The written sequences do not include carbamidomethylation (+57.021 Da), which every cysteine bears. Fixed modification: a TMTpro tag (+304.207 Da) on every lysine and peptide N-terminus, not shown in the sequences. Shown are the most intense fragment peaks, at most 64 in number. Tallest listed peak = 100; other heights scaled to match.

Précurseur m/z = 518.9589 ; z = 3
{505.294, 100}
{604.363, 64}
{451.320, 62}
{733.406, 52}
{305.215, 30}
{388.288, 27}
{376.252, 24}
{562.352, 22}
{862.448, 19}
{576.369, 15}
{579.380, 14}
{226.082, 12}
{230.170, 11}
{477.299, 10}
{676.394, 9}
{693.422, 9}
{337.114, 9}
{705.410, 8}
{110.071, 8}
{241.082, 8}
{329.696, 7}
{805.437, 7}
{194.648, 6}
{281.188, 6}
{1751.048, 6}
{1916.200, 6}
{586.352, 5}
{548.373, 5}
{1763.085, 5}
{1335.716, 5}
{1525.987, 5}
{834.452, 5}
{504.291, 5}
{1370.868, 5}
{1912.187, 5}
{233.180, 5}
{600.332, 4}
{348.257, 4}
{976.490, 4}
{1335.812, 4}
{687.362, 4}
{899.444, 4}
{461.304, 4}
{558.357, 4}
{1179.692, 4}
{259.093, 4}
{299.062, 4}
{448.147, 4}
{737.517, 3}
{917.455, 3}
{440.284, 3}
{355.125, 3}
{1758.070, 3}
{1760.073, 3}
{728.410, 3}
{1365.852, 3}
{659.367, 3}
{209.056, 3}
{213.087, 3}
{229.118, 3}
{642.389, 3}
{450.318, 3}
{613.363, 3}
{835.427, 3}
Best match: AEVEENQK - very strong, 99%
Calculated mass: 1553.8546 Da; Intensity explained: 69%; Bond coverage: 7 of 7; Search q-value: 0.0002; Neutral mass: 1553.855 Da
Annotation:
* 229.118 = internal EV
* 241.082 = internal EE-H2O
* 259.093 = internal EE
* 305.215 = whole tag
* 348.257 = a1
* 376.252 = b1
* 451.320 = y1
* 477.299 = a2
* 505.294 = b2
* 562.352 = y2-NH3
* 576.369 = a3
* 579.380 = y2
* 586.352 = b3-H2O
* 604.363 = b3
* 676.394 = y3-NH3
* 693.422 = y3
* 705.410 = a4
* 733.406 = b4
* 805.437 = y4-NH3
* 834.452 = a5
* 862.448 = b5
* 976.490 = b6

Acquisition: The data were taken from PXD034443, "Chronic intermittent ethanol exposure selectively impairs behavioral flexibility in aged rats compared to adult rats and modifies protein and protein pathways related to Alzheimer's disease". This sample is of Rattus norvegicus origin. Recorded for this sample: material: hippocampus; time: young adult (8 weeks old at start); tmt mix: ethanol gavage and water gavage rats; fraction: 12. Cleavage enzyme: trypsin. The instrument in this experiment was Q Exactive HF.